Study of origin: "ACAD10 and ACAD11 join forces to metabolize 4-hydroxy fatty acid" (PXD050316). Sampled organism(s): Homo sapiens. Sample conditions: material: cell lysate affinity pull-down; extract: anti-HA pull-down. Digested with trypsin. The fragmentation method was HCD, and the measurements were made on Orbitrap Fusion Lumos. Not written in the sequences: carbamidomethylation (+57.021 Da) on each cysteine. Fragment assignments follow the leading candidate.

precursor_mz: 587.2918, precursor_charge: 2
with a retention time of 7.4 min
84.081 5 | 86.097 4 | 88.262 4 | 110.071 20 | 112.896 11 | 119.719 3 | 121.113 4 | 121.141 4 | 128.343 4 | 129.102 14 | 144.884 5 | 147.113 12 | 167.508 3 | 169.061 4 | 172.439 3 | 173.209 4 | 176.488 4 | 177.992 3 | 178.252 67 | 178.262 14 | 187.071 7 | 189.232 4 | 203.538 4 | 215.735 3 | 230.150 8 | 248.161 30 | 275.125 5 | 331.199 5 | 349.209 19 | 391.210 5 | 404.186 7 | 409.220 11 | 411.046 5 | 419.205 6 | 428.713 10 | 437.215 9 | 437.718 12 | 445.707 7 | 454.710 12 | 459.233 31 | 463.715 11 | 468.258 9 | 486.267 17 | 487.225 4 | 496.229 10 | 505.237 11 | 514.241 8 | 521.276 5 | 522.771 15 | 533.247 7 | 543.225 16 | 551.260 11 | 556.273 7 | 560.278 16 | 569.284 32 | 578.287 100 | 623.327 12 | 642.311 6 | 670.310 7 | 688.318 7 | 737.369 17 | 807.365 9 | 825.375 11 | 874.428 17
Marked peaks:
84.08 Imm-K-NH3
86.10 Imm-L/I
110.07 Imm-H
129.10 y1-H2O+
147.11 y1+
169.06 b2-H2O+
187.07 b2+
230.15 y2-H2O+
248.16 y2+
275.13 internal HH
331.20 y3-H2O+
349.21 y3+
404.19 b7-H2O++
409.22 a4+
419.21 b4-H2O+
428.71 y7-H2O++
437.22 b4+
437.72 y7++
454.71 b8-H2O++
463.72 b8++
468.26 y4-H2O+
486.27 y4+
505.24 b9-H2O++
514.24 b9++
522.77 y9++
533.25 b5-H2O+
551.26 b5+
578.29 parent-H2O++
623.33 y5+
670.31 b6-H2O+
688.32 b6+
737.37 y6+
807.37 b7-H2O+
825.38 b7+
874.43 y7+
Leading candidate: EGLHNHHTTK
Confidence in the match: 0.99
Molecular formula: C49H76N18O16 | Precursor error: +0.3 ppm | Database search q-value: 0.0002 | Residues whose order the peaks leave open: none